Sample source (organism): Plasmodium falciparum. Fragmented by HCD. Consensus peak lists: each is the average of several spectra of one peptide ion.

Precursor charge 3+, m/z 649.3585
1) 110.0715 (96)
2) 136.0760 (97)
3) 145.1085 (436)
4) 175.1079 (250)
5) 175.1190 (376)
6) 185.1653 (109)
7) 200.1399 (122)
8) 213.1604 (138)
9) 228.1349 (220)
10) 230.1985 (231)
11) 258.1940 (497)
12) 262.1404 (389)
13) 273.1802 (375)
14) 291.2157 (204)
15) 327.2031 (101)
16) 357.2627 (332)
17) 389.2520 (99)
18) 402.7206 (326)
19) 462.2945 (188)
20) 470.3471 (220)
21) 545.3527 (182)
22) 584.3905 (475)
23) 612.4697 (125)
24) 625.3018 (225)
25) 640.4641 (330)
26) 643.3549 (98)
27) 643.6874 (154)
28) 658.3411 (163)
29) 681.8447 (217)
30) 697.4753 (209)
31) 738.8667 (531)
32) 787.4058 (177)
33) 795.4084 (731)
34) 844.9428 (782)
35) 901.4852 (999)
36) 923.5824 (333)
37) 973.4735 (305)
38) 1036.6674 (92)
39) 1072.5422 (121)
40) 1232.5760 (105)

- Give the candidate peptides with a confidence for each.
  (+144.10)-LVLNIC(+57.02)VGESGDRLTR
Confidence in the match: 0.99

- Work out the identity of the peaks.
  * 175.12 = y1 +R
* 389.25 = y3 +LT
* 545.35 = y4 +R
* 273.18 = y4^2+
* 402.72 = y7^2+ +SGD
* 625.30 = y11^2+
* 681.84 = y12^2+ +I
* 738.87 = y13^2+ +N
* 795.41 = y14^2+ +L
* 844.94 = y15^2+ +V
* 258.19 = b1 +(+144.10)-L
* 357.26 = b2 +V
* 470.35 = b3 +L
* 584.39 = b4 +N
* 697.48 = b5 +I
* 787.41 = y7-NH3
* 973.47 = y9-NH3
* 1072.54 = y10-NH3
* 1232.58 = y11-NH3
* 230.20 = a1
* 643.35 = p-H2O^3+
* 643.69 = p-NH3^3+
* 185.17 = int VL-CO
* 200.14 = int LN-CO
* 213.16 = int VL
* 228.13 = int LN
* 327.20 = int VLN
* 145.11 = cleaved tag

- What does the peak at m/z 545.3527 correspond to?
  Peak m/z 545.3527 -> y4: the last 4 residues (RLTR), charge 1+.